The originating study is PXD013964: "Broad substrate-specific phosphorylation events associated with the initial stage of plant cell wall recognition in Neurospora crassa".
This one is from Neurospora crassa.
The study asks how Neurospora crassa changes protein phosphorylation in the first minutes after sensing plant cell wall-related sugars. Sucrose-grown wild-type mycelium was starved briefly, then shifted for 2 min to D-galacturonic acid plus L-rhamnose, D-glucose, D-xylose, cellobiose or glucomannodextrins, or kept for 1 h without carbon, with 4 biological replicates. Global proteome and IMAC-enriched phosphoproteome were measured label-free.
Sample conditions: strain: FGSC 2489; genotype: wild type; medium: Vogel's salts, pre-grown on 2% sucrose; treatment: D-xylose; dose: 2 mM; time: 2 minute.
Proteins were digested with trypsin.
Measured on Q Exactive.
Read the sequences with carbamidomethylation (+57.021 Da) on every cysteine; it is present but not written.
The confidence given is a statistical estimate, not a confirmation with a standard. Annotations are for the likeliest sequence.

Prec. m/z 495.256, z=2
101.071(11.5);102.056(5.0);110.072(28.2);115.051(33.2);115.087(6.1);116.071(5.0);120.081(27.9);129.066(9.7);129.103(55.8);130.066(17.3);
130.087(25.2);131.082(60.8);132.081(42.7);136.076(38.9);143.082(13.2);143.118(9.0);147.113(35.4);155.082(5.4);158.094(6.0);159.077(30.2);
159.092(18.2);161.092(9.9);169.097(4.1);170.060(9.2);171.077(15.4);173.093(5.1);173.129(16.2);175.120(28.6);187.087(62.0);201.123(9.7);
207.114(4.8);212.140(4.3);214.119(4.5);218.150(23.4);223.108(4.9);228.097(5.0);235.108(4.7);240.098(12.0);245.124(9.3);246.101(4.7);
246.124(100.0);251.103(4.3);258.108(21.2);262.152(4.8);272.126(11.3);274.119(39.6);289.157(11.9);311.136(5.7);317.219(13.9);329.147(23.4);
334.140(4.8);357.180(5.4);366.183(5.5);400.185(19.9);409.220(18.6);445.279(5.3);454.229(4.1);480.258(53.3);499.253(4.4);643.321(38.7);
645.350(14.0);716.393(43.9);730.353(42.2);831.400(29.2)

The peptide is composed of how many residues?
Peptide length = 9 residues.

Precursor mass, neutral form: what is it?
988.497 Da, where the mass equals 2 times (m/z − 1.00728).

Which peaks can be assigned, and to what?
y1+ (147.113) | y2+ (218.150) | y3+ (317.219) | y4+ (445.279) | y7+ (716.393) | b2+ (274.119) | y1-H2O+ (129.103) | y1-NH3+ (130.087) | y2-NH3+ (201.123) | a2+ (246.124) | AAE internal (272.126) | AEQ-H2O internal (311.136) | AEQ internal (329.147) | EQV internal (357.180) | AAEQ internal (400.185) | imm Q (101.071) | imm E (102.056) | imm W (159.092)

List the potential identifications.
SWAAEQVAK, 99%